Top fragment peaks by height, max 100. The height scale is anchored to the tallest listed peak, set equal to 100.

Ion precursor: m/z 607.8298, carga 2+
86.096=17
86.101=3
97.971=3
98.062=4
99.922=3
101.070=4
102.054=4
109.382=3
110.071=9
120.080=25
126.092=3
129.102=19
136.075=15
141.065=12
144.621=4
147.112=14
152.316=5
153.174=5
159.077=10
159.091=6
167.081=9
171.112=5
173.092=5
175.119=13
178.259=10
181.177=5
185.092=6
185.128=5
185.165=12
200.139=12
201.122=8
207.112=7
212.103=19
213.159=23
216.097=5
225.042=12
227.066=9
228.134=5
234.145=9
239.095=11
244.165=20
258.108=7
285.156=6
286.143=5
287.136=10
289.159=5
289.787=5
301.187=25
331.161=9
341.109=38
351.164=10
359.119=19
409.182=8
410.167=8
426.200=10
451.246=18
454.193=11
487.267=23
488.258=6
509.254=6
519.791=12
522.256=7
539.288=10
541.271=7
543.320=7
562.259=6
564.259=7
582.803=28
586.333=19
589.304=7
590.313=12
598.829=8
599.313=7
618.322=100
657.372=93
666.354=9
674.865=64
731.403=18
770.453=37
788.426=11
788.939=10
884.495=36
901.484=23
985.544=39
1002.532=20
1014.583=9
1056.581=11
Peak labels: y_1 147.112 | y_2 244.165 | y_3 301.187 | y_4 487.267 | y_5 586.333 | y_6 657.372 | y_7 770.453 | y_8 884.495 | y_9 985.544 | y_10 1056.581 | b_2 159.077 | b_4 331.161 | y_1-H2O 129.102 | y_10-H2O++ 519.791 | b_2-H2O 141.065 | b_3-H2O 212.103 | prec-H2O++ 598.829 | prec-NH3++ 599.313 | int ATN 287.136 | imm(L/I) 86.096 | imm(W) 159.091
Peptide call: GTATNIAVWGPK - high, 99%
Molecular formula: C55H87N15O16; Mass error: -0.4 ppm; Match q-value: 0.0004; Measured neutral mass: 1213.645 Da; Residues the ladder does not order: G1-T2

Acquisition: Sample conditions: organism: Saccharomyces cerevisiae. Digestion: trypsin. Fragmentation used: HCD.